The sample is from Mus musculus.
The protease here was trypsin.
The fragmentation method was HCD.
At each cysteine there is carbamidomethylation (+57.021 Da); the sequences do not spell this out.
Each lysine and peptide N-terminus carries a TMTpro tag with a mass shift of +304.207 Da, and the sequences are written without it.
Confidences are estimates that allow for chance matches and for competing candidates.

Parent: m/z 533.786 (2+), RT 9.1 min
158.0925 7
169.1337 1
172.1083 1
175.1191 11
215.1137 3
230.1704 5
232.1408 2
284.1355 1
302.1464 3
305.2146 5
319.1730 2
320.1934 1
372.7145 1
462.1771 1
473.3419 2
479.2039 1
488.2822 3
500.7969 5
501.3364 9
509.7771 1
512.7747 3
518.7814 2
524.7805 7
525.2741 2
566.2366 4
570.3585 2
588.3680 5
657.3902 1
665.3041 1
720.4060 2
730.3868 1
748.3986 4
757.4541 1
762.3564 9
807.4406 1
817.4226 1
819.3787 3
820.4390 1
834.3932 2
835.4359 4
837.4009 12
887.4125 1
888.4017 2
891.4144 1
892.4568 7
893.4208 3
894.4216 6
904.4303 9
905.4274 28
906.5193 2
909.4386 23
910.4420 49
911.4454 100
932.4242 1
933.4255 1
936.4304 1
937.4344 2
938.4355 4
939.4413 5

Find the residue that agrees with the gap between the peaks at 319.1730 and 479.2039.
Here the gap is 160.0309, a match for cysteine (C) with carbamidomethylation with its residue mass of 160.0306.

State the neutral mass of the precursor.
1065.557 Da. Working: subtract the proton mass 1.00728 from the m/z, then multiply by 2.

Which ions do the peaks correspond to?
175.1191: y1 +R, 232.1408: y2 +G, 319.1730: y3 +S, 479.2039: y4 +C, 566.2366: y5 +S, 665.3041: y6 +V, 501.3364: b2 +PV, 588.3680: b3 +S, 748.3986: b4 +C, 835.4359: b5 +S, 892.4568: b6 +G, 158.0925: y1-NH3, 215.1137: y2-NH3, 302.1464: y3-NH3, 462.1771: y4-NH3, 570.3585: b3-H2O, 730.3868: b4-H2O, 817.4226: b5-H2O, 473.3419: a2, 720.4060: a4, 807.4406: a5, 524.7805: p-H2O 2+, 525.2741: p-NH3 2+, 305.2146: cleaved tag

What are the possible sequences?
PVSCSGR - very high, 99%

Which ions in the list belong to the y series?
y1, y2, y3, y4, y5 and y6.

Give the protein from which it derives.
Actin nucleation-promoting factor WASL (Wasl, Q91YD9), residues 424 to 430.